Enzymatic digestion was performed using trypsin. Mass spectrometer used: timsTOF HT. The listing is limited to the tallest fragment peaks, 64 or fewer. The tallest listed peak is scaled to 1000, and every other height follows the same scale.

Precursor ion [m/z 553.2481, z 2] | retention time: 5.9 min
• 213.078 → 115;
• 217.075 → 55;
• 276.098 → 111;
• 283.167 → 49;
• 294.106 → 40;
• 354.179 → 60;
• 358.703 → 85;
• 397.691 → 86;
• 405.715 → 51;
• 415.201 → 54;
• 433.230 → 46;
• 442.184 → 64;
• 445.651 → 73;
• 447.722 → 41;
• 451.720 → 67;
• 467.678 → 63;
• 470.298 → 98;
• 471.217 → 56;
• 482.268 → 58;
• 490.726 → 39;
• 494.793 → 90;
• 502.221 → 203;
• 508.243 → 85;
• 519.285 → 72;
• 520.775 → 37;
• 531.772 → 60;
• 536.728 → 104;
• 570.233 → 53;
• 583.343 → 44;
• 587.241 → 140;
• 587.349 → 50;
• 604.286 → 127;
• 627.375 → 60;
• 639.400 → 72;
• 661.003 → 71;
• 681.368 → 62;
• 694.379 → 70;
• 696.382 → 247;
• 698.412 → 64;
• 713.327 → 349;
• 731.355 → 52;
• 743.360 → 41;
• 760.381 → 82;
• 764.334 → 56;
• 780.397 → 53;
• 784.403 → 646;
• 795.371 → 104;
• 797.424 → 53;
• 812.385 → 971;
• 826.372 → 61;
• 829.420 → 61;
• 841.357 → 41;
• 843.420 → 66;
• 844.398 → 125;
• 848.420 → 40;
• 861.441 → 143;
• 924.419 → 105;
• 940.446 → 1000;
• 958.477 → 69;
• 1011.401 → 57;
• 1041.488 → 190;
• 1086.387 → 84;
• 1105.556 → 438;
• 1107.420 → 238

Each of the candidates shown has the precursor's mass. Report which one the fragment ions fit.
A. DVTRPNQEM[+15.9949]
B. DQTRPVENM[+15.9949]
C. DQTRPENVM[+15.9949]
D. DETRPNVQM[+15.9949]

D; DETRPNVQM[+15.9949].

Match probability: 0.99
Peak identities:
y2	294.106
b7-H2O++	397.691
b4	502.221
y5-NH3	587.241
y5	604.286
y6-CH4SO	696.382
b6	713.327
y6-NH3	743.360
y6	760.381
b7-NH3	795.371
y7-CH4SO	797.424
b7	812.385
y7-H2O	843.420
y7-NH3	844.398
y7	861.441
b8	940.446